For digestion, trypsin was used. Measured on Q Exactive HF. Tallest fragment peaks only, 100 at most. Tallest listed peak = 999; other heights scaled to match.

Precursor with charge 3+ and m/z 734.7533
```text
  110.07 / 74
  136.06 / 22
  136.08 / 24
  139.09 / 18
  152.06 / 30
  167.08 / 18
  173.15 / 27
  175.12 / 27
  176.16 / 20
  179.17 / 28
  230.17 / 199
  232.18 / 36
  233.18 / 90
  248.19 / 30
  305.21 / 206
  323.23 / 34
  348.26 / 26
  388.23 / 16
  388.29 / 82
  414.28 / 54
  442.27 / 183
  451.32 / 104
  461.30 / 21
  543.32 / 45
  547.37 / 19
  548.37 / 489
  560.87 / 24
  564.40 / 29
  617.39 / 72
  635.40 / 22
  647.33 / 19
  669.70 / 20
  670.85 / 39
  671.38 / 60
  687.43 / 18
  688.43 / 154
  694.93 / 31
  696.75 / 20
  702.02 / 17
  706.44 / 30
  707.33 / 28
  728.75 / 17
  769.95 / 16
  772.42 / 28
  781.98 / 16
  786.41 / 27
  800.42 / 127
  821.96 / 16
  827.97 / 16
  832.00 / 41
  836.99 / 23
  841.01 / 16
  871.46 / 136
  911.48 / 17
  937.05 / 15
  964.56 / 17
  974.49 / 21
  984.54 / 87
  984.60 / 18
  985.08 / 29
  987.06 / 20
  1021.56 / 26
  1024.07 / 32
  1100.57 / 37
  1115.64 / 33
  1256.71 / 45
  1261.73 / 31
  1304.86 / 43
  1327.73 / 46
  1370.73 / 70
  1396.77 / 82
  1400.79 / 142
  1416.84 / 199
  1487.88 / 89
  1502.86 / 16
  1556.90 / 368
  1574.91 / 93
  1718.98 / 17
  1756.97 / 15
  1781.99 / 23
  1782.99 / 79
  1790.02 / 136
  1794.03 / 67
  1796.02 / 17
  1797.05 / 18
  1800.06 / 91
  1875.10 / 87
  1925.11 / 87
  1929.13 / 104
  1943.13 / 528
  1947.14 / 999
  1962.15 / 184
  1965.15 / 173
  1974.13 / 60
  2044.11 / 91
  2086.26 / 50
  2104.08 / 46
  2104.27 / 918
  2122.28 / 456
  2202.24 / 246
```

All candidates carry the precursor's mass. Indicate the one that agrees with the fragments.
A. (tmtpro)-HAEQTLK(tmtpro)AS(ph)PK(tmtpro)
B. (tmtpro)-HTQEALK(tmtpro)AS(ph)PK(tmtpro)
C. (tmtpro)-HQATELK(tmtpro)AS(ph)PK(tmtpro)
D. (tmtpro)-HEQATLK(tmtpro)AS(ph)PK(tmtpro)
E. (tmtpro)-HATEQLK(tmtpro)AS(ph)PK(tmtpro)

Result: B, (tmtpro)-HTQEALK(tmtpro)AS(ph)PK(tmtpro).

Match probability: 99%
Marked peaks: 451.32: y1, 548.37: y2, 786.41: y4, 442.27: b1, 543.32: b2, 671.38: b3, 800.42: b4, 871.46: b5, 984.54: b6, 1416.84: b7, 1487.88: b8, 617.39: y3-H3PO4, 688.43: y4-H3PO4, 560.87: y5-H3PO4++, 1304.86: y7-H3PO4, 821.96: y9-NH3++, 832.00: y10-H3PO4++, 1556.90: b9-H3PO4, 414.28: a1, 772.42: a4, 728.75: precursor-H2O+++, 2202.24: precursor, 110.07: immonium H, 305.21: tag ion